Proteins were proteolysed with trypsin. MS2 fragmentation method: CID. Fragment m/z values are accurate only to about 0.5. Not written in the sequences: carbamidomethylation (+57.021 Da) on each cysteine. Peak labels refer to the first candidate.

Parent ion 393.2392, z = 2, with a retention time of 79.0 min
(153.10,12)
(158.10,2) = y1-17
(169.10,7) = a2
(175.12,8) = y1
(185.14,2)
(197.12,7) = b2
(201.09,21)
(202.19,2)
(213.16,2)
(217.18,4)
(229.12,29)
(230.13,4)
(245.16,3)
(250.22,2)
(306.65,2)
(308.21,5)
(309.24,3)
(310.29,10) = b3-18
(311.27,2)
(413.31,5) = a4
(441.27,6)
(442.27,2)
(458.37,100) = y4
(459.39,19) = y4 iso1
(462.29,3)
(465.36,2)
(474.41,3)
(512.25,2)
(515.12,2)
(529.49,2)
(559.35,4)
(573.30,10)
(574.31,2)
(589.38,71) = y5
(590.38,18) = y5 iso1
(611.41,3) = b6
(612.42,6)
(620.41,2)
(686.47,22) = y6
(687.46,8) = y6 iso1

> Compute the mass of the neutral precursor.
784.464 Da [(m/z − 1.00728) × 2].

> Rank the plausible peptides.
VPMIGIR, 0.98

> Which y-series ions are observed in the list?
y1, y4, y5 and y6.

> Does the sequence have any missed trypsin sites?
None.

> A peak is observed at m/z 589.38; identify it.
m/z 589.38 is labelled y5, which refers to the last 5 residues (MIGIR), charge 1+.